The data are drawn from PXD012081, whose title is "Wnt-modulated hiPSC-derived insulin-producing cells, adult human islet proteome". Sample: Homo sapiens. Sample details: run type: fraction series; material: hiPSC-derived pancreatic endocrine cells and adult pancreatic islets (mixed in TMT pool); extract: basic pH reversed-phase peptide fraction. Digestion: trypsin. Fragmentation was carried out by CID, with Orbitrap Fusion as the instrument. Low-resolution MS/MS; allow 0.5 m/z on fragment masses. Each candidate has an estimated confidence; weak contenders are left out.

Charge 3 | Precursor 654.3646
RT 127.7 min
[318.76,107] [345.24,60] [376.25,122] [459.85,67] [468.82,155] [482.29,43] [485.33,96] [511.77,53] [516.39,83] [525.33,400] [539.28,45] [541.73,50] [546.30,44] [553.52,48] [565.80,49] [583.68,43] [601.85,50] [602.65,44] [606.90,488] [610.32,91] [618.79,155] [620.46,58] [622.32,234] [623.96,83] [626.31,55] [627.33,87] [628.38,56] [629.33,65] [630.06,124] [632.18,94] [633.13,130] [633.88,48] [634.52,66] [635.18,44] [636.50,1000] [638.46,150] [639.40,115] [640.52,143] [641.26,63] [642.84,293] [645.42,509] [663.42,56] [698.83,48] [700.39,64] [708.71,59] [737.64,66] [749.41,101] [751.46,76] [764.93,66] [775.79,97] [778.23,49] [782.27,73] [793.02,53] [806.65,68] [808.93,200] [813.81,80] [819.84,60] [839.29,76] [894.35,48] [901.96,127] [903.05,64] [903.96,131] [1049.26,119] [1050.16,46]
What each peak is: y1 +K(tmt) 376.25, y2 +Y 539.28, y3 +P 636.50, y3^2 318.76, y4 +L 749.41, b6 782.27, b7 +G 839.29, b8^2 +P 468.82, b9^2 +L 525.33, b10^2 +Y 606.90, b11^2 +L 663.42, b9-18^2 516.39
Best candidate: (tmt)-GPPDADGPLYLPYK(tmt)
Match probability: 0.99
PTMs: a TMT 6/10/11-plex tag on the N-terminus and a TMT 6/10/11-plex tag on K14 | Chemical formula: C87[13C]8H143N17[15N]2O25 | Theoretical neutral mass: 1960.0712 Da | Precursor mass error: +0.4 ppm | Intensity explained: 36% | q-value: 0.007 | Protein match: Ribosome-binding protein 1 (RRBP1, Q9P2E9) | Measured neutral mass: 1960.072 Da | Order taken from the database: G1-D6